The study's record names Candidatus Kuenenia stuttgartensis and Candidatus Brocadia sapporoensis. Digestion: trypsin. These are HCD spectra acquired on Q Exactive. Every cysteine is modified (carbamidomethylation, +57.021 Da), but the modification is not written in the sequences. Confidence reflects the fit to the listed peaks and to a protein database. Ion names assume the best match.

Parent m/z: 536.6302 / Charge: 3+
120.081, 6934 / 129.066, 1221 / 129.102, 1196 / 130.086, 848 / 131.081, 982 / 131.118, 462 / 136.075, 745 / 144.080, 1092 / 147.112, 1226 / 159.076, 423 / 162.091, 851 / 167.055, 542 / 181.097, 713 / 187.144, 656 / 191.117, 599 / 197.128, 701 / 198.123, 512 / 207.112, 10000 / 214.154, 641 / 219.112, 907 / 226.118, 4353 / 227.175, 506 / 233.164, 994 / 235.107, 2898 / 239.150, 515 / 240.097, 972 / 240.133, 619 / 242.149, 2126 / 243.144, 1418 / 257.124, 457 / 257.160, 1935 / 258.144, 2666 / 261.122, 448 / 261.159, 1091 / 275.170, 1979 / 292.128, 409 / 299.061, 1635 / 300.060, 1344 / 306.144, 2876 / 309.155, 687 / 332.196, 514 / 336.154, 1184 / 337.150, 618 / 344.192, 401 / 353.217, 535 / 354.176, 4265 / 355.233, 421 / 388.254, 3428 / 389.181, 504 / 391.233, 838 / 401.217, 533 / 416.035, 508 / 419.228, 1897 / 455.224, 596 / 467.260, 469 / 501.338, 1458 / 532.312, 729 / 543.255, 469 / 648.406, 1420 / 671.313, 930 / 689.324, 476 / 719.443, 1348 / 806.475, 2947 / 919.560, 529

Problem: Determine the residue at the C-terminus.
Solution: Lysine, symbol K.

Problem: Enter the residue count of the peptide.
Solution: The peptide is 14 residues long.

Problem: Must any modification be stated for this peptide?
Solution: Negative.

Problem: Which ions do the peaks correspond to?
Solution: {"imm(F)": 120.081, "y1-H2O": 129.102, "y1-NH3": 130.086, "int SA-CO": 131.081, "y1": 147.112, "int SA": 159.076, "int AF-CO": 191.117, "int PQ-CO": 198.123, "a2": 207.112, "int QI-CO": 214.154, "int AF": 219.112, "int PQ": 226.118, "int IL": 227.175, "int FI-CO": 233.164, "b2": 235.107, "int QI": 242.149, "int QQ": 257.124, "y2-H2O": 257.160, "y2-NH3": 258.144, "int FI": 261.159, "y2": 275.170, "int SAF": 306.144, "int AFI": 332.196, "b3": 336.154, "int PQQ": 354.176, "int ILQ": 355.233, "y3": 388.254, "int ISAF": 419.228, "int TPQQ": 455.224, "int PQQI": 467.260, "y4": 501.338, "b5-H2O": 543.255, "y5": 648.406, "b6-H2O": 671.313, "b6": 689.324, "y6": 719.443, "y7": 806.475, "y8": 919.560}

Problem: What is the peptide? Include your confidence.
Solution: SFTPQQISAFILQK - 99%

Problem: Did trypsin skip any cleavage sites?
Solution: Missed sites: 0.

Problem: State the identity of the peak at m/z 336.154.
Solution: The ion b3 accounts for m/z 336.154: the first 3 residues (SFT), charge 1+.

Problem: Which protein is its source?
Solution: Chaperone protein DnaK (hsp70, Q1Q6N6, Kuenenia stuttgartiensis), residues 89 to 102.

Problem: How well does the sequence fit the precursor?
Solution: Calc. m/z 536.6312, error -1.9 ppm.